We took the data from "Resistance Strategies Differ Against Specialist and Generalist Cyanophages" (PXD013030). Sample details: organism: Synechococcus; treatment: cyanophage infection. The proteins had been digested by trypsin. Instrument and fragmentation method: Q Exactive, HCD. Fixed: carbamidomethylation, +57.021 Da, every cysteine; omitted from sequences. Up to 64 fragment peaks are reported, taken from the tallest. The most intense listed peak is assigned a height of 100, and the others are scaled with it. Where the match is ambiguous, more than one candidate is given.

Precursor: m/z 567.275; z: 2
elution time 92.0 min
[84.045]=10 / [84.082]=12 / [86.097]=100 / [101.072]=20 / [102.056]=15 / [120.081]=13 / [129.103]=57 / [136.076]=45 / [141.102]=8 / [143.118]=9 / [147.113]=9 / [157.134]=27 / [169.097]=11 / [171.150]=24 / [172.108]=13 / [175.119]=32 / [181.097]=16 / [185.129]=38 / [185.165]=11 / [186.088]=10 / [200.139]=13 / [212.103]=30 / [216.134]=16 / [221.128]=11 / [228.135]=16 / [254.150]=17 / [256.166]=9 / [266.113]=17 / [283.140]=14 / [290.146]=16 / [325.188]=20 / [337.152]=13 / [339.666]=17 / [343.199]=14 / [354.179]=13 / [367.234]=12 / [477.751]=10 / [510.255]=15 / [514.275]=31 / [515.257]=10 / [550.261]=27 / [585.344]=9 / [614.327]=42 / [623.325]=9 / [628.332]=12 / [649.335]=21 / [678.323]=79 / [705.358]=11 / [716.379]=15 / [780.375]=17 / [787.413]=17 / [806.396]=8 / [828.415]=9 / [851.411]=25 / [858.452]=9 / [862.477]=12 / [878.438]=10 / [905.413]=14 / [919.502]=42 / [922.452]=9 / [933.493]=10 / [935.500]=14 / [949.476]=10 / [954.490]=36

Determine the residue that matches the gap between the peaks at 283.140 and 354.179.
The match is alanine (A): gap 71.039, residue mass 71.037.

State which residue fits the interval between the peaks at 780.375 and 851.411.
Measured gap 71.036 versus residue mass 71.037: a match to alanine (A).

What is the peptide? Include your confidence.
NPAAMVEVM[Oxidation]R
How sure: confident

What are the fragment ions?
y1	175.119
b2	212.103
y4	550.261
y7	851.411
y5	649.335
y6	780.375
y7-CH4SO	787.413
b3-NH3	266.113
y6-CH4SO	716.379
y9++	510.255
imm. E	102.056
b3	283.140
b4	354.179
b4-NH3	337.152
imm. E-H2O	84.045
y8	922.452
y8-CH4SO	858.452

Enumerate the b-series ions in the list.
b2, b3 and b4.

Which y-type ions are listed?
y1, y4, y5, y6, y7, y8 and y9.

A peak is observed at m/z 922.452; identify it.
The peak at m/z 922.452 is y8: the last 8 residues (AAMVEVMR), charge 1+.

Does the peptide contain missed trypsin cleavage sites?
No missed sites.